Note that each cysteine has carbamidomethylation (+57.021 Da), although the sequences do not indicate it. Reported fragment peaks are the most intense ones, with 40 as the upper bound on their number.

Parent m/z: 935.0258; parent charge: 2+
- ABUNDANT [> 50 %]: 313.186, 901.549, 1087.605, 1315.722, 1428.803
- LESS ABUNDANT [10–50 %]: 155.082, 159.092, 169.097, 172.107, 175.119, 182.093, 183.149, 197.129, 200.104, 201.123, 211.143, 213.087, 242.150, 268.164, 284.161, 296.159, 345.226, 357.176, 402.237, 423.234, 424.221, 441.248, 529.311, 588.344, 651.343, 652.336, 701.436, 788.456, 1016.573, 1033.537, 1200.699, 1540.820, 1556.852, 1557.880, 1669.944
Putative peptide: QALQLDIADLSLSGVGLR
Posterior probability: 0.99
Not ruled out: n/a
Mods: none
Formula: C81H141N23O27
Calculated monoisotopic mass: 1868.0367 Da
Matched intensity: 80%
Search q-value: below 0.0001
Organism: Cupriavidus metallidurans
Observed mass: 1868.037 Da
Order not fixed by the main ion series: Q1-A2, S13-V15, G16-L17
Fragment assignments:
175.12,y1
345.23,y3
588.34,y6
701.44,y7
788.46,y8
901.55,y9
1016.57,y10
1087.61,y11
1200.70,y12
1315.72,y13
1428.80,y14
1556.85,y15
1669.94,y16
200.10,b2
313.19,b3
441.25,b4
182.09,b2-H2O
296.16,b3-NH3
423.23,b4-H2O
424.22,b4-NH3
651.34,b6-H2O
652.34,b6-NH3
172.11,a2
201.12,int. LS
242.15,int. LQ
357.18,int. QLD

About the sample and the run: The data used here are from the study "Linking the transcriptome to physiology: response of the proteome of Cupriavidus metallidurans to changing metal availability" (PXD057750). The sample derives from Cupriavidus metallidurans CH34. Sample conditions: medium: Tris-buffered mineral salt medium with sodium gluconate. Digested with trypsin. The measurements used Orbitrap Exploris 480 as the mass spectrometer and HCD for fragmentation.